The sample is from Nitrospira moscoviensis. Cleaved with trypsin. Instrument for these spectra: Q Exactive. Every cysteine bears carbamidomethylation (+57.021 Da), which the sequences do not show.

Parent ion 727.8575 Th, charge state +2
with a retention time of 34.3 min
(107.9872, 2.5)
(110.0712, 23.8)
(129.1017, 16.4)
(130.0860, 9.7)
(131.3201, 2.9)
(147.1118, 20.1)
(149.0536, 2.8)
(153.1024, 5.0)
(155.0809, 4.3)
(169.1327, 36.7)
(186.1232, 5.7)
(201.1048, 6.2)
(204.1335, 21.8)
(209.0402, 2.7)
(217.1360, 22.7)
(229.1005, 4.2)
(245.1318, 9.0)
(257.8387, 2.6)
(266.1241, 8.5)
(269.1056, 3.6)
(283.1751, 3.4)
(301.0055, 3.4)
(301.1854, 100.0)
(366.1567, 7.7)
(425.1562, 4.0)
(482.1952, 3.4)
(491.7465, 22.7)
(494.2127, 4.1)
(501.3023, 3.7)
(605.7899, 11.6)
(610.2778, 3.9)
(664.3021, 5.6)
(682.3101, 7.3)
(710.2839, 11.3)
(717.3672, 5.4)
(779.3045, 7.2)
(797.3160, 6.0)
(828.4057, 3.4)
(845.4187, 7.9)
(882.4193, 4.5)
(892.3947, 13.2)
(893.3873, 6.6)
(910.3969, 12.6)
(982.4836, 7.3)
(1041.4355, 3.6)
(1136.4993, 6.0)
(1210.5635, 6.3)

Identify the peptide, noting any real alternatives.
LMPMHQTDSLPGK
Estimated probability: 0.99

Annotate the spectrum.
m/z 147.1118: y1
m/z 204.1335: y2
m/z 301.1854: y3
m/z 501.3023: y5
m/z 717.3672: y7
m/z 845.4187: y8
m/z 982.4836: y9
m/z 491.7465: y9^2+
m/z 1210.5635: y11
m/z 605.7899: y11^2+
m/z 245.1318: b2
m/z 610.2778: b5
m/z 1041.4355: b9
m/z 129.1017: y1-18
m/z 130.0860: y1-17
m/z 186.1232: y2-18
m/z 283.1751: y3-18
m/z 828.4057: y8-17
m/z 1136.4993: b10-18
m/z 217.1360: a2
m/z 155.0809: internal PG
m/z 201.1048: internal MP-28
m/z 229.1005: internal MP
m/z 266.1241: internal HQ
m/z 269.1056: internal MH
m/z 366.1567: internal PMH
m/z 482.1952: internal HQTD
m/z 494.2127: internal PMHQ
m/z 710.2839: internal PMHQTD
m/z 110.0712: Imm-H

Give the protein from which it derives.
Putative Nitrite oxidoreductase, alpha subunit (NITMOv2_4033, A0A0K2GIJ5), residues 1061 to 1073 (not unique: other genes encoding it, 4).